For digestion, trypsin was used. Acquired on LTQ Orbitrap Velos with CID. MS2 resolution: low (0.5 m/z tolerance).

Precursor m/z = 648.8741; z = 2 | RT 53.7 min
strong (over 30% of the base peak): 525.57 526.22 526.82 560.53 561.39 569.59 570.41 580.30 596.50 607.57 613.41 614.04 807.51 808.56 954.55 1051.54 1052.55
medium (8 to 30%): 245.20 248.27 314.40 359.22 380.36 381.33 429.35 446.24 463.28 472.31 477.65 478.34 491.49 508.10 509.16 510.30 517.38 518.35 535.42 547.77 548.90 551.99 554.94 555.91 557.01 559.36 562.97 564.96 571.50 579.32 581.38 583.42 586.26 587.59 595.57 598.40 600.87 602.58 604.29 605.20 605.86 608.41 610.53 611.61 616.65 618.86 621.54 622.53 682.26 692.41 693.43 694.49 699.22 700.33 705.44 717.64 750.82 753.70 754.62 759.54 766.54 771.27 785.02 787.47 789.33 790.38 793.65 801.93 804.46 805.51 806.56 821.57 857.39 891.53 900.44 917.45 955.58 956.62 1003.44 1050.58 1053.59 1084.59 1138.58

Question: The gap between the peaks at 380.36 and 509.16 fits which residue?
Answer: That is a gap of 128.80, so it matches glutamate (E) (residue mass 129.04).

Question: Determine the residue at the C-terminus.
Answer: K = lysine.

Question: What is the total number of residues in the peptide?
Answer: 12 amino acid residues.

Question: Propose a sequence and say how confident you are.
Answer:
- SASPFNLAEK(+4)PK(+4) | 99%

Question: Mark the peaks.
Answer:
248.27	y2
380.36	y3
472.31	b5-H2O
509.16	y4
526.22	y9 2+
580.30	y5
586.26	b6-H2O
604.29	b6
693.43	y6
694.49	y6 M+1
699.22	b7-H2O
771.27	b8-NH3
807.51	y7
917.45	b9
954.55	y8
955.58	y8 M+1
1051.54	y9
1138.58	y10

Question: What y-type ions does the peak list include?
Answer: y2, y3, y4, y5, y6, y7, y8, y9 and y10.

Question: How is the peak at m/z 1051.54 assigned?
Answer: m/z 1051.54 is labelled y9, which refers to the last 9 residues (PFNLAEKPK), charge 1+.

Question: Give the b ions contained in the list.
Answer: b6 and b9.